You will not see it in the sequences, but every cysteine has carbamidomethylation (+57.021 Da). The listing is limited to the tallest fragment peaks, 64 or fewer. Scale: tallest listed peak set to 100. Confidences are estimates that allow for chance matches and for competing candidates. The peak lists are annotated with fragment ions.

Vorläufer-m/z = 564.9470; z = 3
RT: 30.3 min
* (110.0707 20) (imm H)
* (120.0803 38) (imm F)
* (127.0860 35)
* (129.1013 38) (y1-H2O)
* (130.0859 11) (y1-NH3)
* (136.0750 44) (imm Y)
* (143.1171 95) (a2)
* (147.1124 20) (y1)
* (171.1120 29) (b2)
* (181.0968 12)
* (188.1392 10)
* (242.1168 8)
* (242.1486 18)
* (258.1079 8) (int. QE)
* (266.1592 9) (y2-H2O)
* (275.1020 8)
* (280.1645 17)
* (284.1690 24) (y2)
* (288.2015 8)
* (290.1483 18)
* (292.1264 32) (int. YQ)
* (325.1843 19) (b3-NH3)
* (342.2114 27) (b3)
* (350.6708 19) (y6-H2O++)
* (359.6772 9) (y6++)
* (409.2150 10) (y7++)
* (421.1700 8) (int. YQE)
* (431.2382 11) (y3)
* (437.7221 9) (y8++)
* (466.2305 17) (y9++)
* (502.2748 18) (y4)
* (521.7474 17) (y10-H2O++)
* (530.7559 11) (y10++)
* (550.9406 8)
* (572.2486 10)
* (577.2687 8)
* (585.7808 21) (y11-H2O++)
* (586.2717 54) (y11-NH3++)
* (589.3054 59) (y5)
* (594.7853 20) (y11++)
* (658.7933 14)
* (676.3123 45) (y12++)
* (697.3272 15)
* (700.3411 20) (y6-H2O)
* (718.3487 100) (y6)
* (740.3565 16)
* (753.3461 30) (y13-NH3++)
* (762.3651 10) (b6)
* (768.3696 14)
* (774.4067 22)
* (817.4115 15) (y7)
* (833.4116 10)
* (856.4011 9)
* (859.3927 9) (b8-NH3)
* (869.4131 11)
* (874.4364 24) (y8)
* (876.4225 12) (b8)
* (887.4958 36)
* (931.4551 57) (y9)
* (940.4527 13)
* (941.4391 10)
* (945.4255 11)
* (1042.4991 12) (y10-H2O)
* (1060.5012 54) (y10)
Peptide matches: {"GLK(+43.01)YQEGGVESAFHK": 0.80, "(+43.01)-GLKYQEGGVESAFHK": 0.10}
The doubt is over which residue is modified.
Protein: Macrophage-capping protein (CAPG, P40121) | Location: 113-127 | Species: Homo sapiens | Precursor neutral mass: 1691.819 Da

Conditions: Derived from Homo sapiens. Sample details: material: colon biopsy tissue; clinical group: severe ulcerative colitis; treatment: none (no infliximab history). Digestion enzyme: trypsin. Mass spectrometer Orbitrap Exploris 480, fragmentation HCD.